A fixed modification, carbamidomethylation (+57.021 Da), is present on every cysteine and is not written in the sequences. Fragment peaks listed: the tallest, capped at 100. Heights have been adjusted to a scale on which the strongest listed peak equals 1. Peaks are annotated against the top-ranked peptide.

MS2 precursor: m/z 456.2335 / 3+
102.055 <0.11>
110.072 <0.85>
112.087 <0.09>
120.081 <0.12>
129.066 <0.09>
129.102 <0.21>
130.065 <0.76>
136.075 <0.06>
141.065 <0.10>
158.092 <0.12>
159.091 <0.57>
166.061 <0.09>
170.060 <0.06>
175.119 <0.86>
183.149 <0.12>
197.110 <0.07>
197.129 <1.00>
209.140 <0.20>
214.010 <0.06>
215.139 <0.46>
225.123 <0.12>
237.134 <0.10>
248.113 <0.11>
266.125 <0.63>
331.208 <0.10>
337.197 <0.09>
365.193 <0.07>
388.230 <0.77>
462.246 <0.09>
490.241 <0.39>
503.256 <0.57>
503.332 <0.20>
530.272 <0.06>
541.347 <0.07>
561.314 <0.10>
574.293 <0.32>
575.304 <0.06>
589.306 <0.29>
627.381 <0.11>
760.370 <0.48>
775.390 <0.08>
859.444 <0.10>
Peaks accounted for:
* 175.119 = y1 +R
* 331.208 = y3 +GV
* 388.230 = y4 +G
* 503.256 = y5 +D
* 574.293 = y6 +A
* 760.370 = y7 +W
* 859.444 = y8 +V
* 158.092 = y1-NH3
* 225.123 = b2-H2O
* 589.306 = b6-H2O
* 775.390 = b7-H2O
* 102.055 = a1
* 215.139 = a2
* 129.066 = internal GA
* 209.140 = internal HV-CO
* 237.134 = internal HV
* 266.125 = internal GAH
* 365.193 = internal GAHV
* 110.072 = imm. H
* 112.087 = imm. R-NH3
* 159.091 = imm. W
Rank 1: ELGAHVWADGGVR
Confidence: 0.99
Modified residues: none
Molecular formula: C60H91N19O18
Calculated monoisotopic mass: 1365.6789 Da
Error: -0.2 ppm
Explained intensity: 64%
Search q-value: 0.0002
Residues the ladder does not order: E1-H5, G11-V12

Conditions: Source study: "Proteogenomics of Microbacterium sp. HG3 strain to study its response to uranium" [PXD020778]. Sample species: Microbacterium sp. The study examines the proteome of Microbacterium sp. HG3 exposed to 10 µM uranyl nitrate compared with unexposed control cultures. Samples were taken 30 min, 4 h and 24 h after exposure, and spectra were searched against a protein database derived from the strain's complete genome. The sample: strain: HG3. Proteolytic enzyme: trypsin. Data were collected on Q Exactive HF.